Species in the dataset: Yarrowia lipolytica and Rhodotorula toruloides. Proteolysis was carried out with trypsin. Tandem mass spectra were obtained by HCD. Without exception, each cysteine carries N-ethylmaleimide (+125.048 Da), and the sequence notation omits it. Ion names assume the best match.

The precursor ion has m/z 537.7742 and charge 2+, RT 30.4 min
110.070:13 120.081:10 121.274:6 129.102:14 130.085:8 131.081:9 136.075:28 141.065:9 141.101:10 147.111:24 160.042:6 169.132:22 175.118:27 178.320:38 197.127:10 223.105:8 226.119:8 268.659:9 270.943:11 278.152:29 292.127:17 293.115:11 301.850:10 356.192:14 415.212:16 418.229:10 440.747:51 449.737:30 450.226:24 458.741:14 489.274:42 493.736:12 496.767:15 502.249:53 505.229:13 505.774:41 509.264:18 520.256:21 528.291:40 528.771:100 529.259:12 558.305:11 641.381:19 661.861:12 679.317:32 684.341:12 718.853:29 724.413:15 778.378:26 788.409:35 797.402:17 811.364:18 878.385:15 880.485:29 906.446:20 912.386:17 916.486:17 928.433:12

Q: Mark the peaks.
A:
m/z 147.111: y1 +K
m/z 278.152: y2 +M
m/z 415.212: y3 +H
m/z 528.291: y4 +L
m/z 641.381: y5 +I
m/z 788.409: y6 +M(ox)
m/z 916.486: y7 +Q
m/z 458.741: y7^2+
m/z 509.264: y8^2+ +T
m/z 797.402: b7
m/z 928.433: b8 +M
m/z 129.102: y1-H2O
m/z 130.085: y1-NH3
m/z 724.413: y6-CH4SO
m/z 450.226: y7-NH3^2+
m/z 141.065: b2-H2O
m/z 131.081: a2
m/z 505.774: prec-CH4SO^2+
m/z 528.771: prec-H2O^2+
m/z 529.259: prec-NH3^2+
m/z 110.070: Imm-H

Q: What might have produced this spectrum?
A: GTQM(ox)ILHMK
Confidence: high
Close rivals: none

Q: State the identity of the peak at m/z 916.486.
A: At m/z 916.486: y7, corresponding to the last 7 residues (QMILHMK), charge 1+.

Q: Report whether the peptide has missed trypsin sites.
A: Missed sites: 0.

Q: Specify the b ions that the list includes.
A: b7 and b8.

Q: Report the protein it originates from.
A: Hsp90 protein-domain containing protein (AAT19DRAFT_11492, A0A2S9ZWY4, Rhodotorula toruloides), residues 269 to 277; the same sequence is also encoded elsewhere (other genes: 3).